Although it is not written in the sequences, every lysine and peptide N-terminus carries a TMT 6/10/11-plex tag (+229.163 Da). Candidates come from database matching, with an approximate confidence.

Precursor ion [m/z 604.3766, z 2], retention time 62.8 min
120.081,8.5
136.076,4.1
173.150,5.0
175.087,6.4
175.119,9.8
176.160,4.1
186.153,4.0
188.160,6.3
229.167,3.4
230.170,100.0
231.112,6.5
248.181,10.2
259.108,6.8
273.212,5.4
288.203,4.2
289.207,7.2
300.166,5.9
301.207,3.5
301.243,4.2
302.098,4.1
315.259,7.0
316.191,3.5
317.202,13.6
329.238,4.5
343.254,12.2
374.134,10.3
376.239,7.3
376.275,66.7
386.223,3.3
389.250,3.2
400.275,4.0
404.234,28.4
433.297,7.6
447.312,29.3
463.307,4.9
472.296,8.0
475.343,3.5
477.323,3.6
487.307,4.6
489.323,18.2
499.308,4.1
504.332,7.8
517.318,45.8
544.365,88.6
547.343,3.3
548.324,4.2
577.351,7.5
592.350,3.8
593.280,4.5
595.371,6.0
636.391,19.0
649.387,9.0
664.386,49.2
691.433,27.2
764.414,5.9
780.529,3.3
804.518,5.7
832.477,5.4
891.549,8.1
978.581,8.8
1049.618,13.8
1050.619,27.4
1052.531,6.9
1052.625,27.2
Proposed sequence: SSLFPAK
Chance of being right: 99%
Formula: C51[13C]8H96N10[15N]2O14
Calculated monoisotopic mass: 1206.7378 Da
Error: +0.7 ppm
Share of listed intensity explained: 64%
Bonds covered: 6 of 6
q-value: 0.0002
From protein: RNA-binding protein spenito (nito, Q7KMJ6)
Organism: Drosophila melanogaster
Fragment ions:
376.275	y1
447.312	y2
544.365	y3
691.433	y4
804.518	y5
891.549	y6
317.202	b1
404.234	b2
517.318	b3
664.386	b4
832.477	b6
386.223	b2-H2O
499.308	b3-H2O
289.207	a1
376.239	a2
489.323	a3
636.391	a4
595.371	precursor-H2O^2
120.081	imm. F
230.170	intact tag

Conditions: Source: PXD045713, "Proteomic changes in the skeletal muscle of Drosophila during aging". The origin of the sample is Drosophila melanogaster. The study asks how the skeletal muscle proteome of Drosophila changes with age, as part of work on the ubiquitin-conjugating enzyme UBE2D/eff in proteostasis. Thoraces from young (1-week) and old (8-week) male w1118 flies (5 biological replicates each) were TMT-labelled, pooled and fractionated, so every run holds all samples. Sample conditions: run type: fraction series; strain: w1118; material: thorax (skeletal muscle), male; mixed conditions: age 1 week and 8 weeks; fraction: 10. The proteins were cleaved with trypsin. These are HCD spectra acquired on Orbitrap Fusion.